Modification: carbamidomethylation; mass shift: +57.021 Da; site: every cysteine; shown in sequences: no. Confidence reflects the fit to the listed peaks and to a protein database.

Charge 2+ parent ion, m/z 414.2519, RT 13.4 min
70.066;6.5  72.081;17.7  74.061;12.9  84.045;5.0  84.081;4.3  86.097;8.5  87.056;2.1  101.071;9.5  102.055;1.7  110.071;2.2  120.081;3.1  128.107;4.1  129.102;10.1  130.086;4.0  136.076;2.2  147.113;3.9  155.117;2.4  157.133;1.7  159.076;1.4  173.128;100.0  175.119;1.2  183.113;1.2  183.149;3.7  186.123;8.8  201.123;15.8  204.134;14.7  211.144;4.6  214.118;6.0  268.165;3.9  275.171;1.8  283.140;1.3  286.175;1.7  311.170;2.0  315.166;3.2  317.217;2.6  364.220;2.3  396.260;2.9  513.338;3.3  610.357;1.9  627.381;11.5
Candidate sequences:
1. TVNVPLGK | 99%
PTMs: none
Elemental formula: C37H66N10O11
Theoretical neutral mass: 826.4913 Da
Precursor mass error: -2.4 ppm
Explained intensity: 86%
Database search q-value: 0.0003
Source protein: Phosphoglucosamine mutase (glmM, B5Y9E8)
Organism: Coprothermobacter proteolyticus
Precursor neutral mass: 826.489 Da
Interpreted peaks: 147.113: y1 | 204.134: y2 | 317.217: y3 | 513.338: y5 | 627.381: y6 | 201.123: b2 | 315.166: b3 | 129.102: y1-H2O | 130.086: y1-NH3 | 186.123: y2-H2O | 396.260: y4-H2O | 610.357: y6-NH3 | 183.113: b2-H2O | 74.061: a1 | 173.128: a2 | 183.149: internal PL-CO | 211.144: internal PL | 214.118: internal VN | 268.165: internal PLG | 311.170: internal NVP | 70.066: imm P | 72.081: imm V | 84.081: imm K-NH3 | 86.097: imm L/I | 87.056: imm N

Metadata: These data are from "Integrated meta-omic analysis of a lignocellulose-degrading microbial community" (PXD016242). Conditions of this sample: organism: SEM1b microbial consortium (Ruminiclostridium thermocellum, Coprothermobacter proteolyticus, Methanothermobacter thermautotrophicus and others); material: cells from culture; medium: spruce cellulose medium; time: 18 h. Enzymatic digestion was performed using trypsin. Instrument: Q Exactive (fragmentation by HCD).